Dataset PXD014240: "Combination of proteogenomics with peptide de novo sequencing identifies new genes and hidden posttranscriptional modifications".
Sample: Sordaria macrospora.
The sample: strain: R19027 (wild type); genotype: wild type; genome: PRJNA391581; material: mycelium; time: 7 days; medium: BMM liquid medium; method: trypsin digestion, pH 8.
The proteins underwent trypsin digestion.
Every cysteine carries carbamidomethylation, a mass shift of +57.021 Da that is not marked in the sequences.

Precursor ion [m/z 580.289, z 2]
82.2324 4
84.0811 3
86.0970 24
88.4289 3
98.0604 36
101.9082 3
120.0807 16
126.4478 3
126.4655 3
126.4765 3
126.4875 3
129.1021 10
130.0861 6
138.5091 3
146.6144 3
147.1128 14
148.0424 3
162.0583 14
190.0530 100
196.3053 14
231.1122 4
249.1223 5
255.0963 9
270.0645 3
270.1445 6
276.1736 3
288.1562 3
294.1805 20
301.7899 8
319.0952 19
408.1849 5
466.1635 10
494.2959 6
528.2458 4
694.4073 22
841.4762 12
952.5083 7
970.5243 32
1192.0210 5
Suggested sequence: [Acetyl]-M[Oxidation]EFLSSIFK 0.99
Modified residues: acetylation on the N-terminus and oxidation on M1 | Chemical formula: C54H82N10O16S | Intensity explained: 74% | Bonds covered: 6 of 8 | From protein: Ankyrin repeat protein (SMACR_01231, A0A8S8ZIC5) | Position in protein: 1-9 | Taxon: Sordaria macrospora
Identified fragments: {"147.1128": "y1", "294.1805": "y2", "494.2959": "y4", "694.4073": "y6", "841.4762": "y7", "970.5243": "y8", "190.0530": "b1", "319.0952": "b2", "466.1635": "b3", "129.1021": "y1-18", "130.0861": "y1-17", "952.5083": "y8-18", "255.0963": "b2-64", "162.0583": "a1", "270.1445": "internal-LSS-18", "288.1562": "internal-LSS", "84.0811": "imm(K-17)", "86.0970": "imm(L/I)", "120.0807": "imm(F)"}